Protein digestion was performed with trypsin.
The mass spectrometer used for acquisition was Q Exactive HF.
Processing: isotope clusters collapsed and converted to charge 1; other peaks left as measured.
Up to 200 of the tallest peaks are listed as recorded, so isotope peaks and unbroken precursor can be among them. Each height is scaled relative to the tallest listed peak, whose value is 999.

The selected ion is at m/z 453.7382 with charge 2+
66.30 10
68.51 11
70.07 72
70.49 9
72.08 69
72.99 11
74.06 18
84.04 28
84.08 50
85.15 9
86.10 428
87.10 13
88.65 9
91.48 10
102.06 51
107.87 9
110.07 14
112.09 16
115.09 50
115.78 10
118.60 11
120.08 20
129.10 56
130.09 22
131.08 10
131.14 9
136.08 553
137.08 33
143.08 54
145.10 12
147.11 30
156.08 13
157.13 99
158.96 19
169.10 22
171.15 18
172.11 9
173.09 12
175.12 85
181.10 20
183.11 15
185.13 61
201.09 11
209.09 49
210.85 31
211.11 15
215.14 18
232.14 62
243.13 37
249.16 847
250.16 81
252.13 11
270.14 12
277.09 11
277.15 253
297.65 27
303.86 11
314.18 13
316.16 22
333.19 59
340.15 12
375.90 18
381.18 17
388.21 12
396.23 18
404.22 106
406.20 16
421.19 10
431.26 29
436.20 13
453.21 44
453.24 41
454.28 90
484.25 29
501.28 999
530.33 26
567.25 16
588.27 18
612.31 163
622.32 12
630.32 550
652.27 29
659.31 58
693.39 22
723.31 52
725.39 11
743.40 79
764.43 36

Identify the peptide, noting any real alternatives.
YIEPATGR (confidence 99%)

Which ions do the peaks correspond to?
  70.07 imm(P)
  74.06 imm(T)
  84.04 imm(E-H2O)
  86.10 imm(L/I)
  87.10 imm(L/I) iso1
  102.06 imm(E)
  112.09 imm(R-NH3)
  136.08 imm(Y)
  137.08 imm(Y) iso1
  145.10 int(AT-CO)
  169.10 int(PA)
  173.09 int(AT)
  175.12 y1
  215.14 int(IE-CO)
  232.14 y2
  243.13 int(IE)
  249.16 a2
  250.16 a2 iso1
  252.13 int(PAT-H2O)
  270.14 int(PAT)
  277.15 b2
  316.16 y3-NH3
  333.19 y3
  404.22 y4
  406.20 b3
  484.25 y5-NH3
  501.28 y5
  612.31 y6-H2O
  630.32 y6
  725.39 y7-H2O
  743.40 y7

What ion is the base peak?
The ion y5 accounts for m/z 501.28: the last 5 residues (PATGR), charge 1+.

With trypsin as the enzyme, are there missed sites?
Missed cleavages: none.

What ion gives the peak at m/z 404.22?
That peak, m/z 404.22, is y4: the last 4 residues (ATGR), charge 1+.